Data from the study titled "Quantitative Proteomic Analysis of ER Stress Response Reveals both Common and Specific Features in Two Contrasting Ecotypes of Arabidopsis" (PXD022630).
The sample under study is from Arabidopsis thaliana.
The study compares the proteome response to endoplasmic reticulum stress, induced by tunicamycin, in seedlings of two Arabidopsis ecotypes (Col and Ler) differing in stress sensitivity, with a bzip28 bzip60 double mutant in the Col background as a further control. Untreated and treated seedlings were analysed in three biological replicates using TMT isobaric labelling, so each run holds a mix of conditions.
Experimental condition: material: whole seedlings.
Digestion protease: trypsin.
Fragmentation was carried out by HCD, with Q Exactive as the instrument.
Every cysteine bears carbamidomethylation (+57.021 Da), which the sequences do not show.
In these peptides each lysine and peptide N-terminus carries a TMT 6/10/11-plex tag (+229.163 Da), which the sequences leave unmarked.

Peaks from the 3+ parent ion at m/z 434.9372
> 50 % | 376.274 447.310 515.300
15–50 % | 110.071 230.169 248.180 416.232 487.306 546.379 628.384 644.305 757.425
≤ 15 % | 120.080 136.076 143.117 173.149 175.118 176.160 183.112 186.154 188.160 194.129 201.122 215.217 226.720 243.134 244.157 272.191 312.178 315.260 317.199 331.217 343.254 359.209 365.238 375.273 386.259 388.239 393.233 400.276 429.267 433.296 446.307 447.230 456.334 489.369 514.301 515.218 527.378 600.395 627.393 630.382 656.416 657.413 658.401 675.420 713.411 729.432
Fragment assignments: 515.300 [b3], 447.310 [y2], 376.274 [y1], 628.384 [b4], 757.425 [b5], 230.169 [cleaved tag], 487.306 [a3], 416.232 [b2], 546.379 [y3], 675.420 [y4], 729.432 [a5], 657.413 [y4-H2O], 359.209 [b1], 600.395 [a4], 243.134 [int. IE], 388.239 [a2], 331.217 [a1]
Rank 1: EGVIEVAK
Confidence in the match: 0.99
PTMs: only the fixed ones
Elemental formula: C53[13C]8H105N11[15N]2O17
Mass error: -4.8 ppm
Bond coverage: 7 of 7
From protein: Proteasome subunit alpha type-3 (PAG1, O23715)
Position in protein: 188-195
Species: Arabidopsis thaliana
Stretches of unproven order: none